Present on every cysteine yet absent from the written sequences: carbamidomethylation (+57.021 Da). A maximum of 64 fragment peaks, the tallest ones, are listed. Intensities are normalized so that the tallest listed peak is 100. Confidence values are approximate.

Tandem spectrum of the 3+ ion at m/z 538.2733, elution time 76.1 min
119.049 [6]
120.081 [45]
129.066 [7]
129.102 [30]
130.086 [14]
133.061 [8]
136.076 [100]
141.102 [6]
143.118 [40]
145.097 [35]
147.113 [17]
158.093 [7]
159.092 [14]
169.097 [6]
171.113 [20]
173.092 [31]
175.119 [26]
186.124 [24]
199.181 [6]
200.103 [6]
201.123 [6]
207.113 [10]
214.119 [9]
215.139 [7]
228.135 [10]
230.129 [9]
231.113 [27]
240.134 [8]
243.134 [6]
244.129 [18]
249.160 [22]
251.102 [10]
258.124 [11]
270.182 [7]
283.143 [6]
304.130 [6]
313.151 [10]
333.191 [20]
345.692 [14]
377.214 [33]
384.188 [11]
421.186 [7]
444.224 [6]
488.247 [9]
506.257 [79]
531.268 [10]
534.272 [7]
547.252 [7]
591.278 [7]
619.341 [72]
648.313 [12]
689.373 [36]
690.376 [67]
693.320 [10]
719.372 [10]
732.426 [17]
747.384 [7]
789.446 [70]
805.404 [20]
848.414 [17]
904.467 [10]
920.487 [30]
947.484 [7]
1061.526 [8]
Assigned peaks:
m/z 136.076: Imm-Y
m/z 143.118: internal GL-CO
m/z 145.097: a2
m/z 158.093: y1-NH3
m/z 171.113: internal GL
m/z 173.092: b2
m/z 175.119: y1
m/z 200.103: internal AQ
m/z 215.139: internal IE-CO
m/z 243.134: internal IE
m/z 244.129: b3
m/z 251.102: internal YS
m/z 377.214: y3
m/z 488.247: y4-H2O
m/z 506.257: y4
m/z 547.252: b6-H2O
m/z 619.341: y5
m/z 693.320: b7
m/z 732.426: y6
m/z 789.446: y7
m/z 920.487: y8
Proposed sequence: TAAYSAQMGLIETTR (prob. 99%)
Modified residues: none | Calculated monoisotopic mass: 1611.7927 Da | Bonds covered: 9 of 14 | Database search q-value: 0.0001 | Protein: Enoyl CoA hydratase domain containing 2 (echdc2, A0A8P4GA63) | Protein positions: 191-205 | Observed mass: 1611.798 Da

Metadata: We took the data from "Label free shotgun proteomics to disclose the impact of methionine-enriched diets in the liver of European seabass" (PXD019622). This sample is of Dicentrarchus labrax origin. Sample details: material: liver; time: 85 days of feeding. Digestion enzyme: trypsin. The peptides were measured on Q Exactive.